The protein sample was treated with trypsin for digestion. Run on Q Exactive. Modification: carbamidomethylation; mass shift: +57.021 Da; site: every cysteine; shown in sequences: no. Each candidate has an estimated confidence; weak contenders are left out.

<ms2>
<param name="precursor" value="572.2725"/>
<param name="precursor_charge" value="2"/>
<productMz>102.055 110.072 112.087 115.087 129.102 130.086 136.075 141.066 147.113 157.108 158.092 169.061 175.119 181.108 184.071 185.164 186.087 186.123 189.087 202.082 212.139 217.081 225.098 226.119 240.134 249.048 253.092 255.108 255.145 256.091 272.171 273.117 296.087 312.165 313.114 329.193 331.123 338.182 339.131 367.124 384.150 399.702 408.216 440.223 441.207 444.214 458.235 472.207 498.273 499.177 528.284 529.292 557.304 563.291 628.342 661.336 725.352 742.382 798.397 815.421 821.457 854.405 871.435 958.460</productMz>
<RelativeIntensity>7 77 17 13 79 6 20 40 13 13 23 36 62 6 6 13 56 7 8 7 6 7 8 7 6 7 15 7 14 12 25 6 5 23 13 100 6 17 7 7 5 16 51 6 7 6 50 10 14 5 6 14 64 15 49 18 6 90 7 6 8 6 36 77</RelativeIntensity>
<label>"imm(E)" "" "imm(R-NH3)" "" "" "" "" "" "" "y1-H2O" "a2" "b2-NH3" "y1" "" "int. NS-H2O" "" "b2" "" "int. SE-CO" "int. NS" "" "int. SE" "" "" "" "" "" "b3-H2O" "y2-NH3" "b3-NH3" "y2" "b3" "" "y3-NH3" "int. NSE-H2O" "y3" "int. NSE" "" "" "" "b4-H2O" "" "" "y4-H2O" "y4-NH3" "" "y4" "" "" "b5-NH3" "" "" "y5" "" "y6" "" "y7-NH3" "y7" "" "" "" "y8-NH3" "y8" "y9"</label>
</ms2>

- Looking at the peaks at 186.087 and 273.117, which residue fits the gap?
  The spacing comes out at 87.030. That corresponds to serine (S), residue mass 87.032.

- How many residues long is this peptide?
  The peptide is 11 residues long.

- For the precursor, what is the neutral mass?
  1142.530 Da, obtained as 2 × (m/z − 1.00728).

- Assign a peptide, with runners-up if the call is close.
  ANSENAVEGPR
Confidence in the match: 0.99